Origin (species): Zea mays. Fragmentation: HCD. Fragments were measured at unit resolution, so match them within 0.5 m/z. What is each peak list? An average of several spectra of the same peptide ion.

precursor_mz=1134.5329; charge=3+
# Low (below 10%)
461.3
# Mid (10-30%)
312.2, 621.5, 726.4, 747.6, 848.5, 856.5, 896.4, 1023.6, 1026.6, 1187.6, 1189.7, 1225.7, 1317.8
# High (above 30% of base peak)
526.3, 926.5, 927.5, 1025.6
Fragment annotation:
| m/z | ion |
|---|---|
| 526.3 | y5 |
| 726.4 | y7 |
| 926.5 | y9 |
| 1025.6 | y10 |
| 1225.7 | y12 |
| 1026.6 | y10 M+1 |
Potential peptides:
1. GIELDGFYGSDHC[Carbamidomethyl]PVSLELSEAVAEEAPGQPK (prob. 60%)